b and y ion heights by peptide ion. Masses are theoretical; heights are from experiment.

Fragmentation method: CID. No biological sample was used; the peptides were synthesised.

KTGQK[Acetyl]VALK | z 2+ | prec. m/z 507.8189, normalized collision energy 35
147.113	4	y1
215.655	1	y4++
230.150	5	b2
260.197	8	y2
287.171	2	b3
300.708	1	y5++
331.234	13	y3
342.706	3	b6++
364.737	3	y6++
378.224	6	b7++
393.248	5	y7++
415.230	4	b4
430.302	11	y4
434.766	4	b8++
443.771	15	y8++
585.336	4	b5
600.408	9	y5
684.404	10	b6
728.466	6	y6
755.441	23	b7
785.488	49	y7
868.525	54	b8
886.536	100	y8

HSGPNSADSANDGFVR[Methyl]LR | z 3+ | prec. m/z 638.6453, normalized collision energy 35
225.098	11	b2
282.120	2	b3
288.203	2	y2
290.627	1	b6++
326.146	1	b7++
381.243	73	y6++
427.175	1	b9++
458.320	1	y3
493.215	1	b5
495.778	2	y8++
531.296	1	y9++
557.388	2	y4
574.812	48	y10++
577.229	2	b12++
580.247	3	b6
605.740	2	b13++
632.326	100	y11++
651.284	2	b7
667.844	21	y12++
711.360	5	y13++
728.808	1	b15++
761.478	11	y6
766.311	10	b8
768.382	3	y14++
813.866	2	b16++
816.908	20	y15++
845.419	86	y16++
853.344	1	b9
870.408	4	b17++
888.935	71	y17++
1153.450	13	b12

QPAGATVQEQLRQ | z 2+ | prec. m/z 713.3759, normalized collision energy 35
226.119	2	b2
297.156	3	b3
303.178	15	y2
354.177	3	b4
416.262	12	y3
425.214	8	b5
501.272	1	y8++
526.262	6	b6
544.320	10	y4
565.302	2	y10++
600.820	1	y11++
625.330	12	b7
640.341	94	b12++
649.347	100	y12++
673.363	16	y5
753.389	7	b8
801.421	28	y6
882.432	8	b9
900.490	15	y7
1001.537	18	y8
1010.490	7	b10
1072.575	8	y9
1123.574	15	b11
1129.596	11	y10
1200.633	2	y11
1279.675	13	b12

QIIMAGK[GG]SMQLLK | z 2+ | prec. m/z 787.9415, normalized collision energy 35
242.150	3	b2
260.197	5	y2
355.234	8	b3
360.210	100	y6++
373.281	10	y3
428.739	21	b7++
472.255	3	b8++
481.279	2	y7++
486.274	5	b4
501.340	8	y4
509.789	4	y8++
545.308	9	y9++
557.312	6	b5
601.805	2	b10++
610.828	27	y10++
614.333	4	b6
632.380	12	y5
658.347	4	b11++
667.370	19	y11++
714.889	6	b12++
719.412	35	y6
723.912	8	y12++
856.471	6	b7
943.503	6	b8
961.550	14	y7
1018.571	50	y8
1074.543	7	b9
1089.609	37	y9
1202.602	4	b10
1220.649	21	y10
1315.686	4	b11
1333.733	11	y11
1428.770	6	b12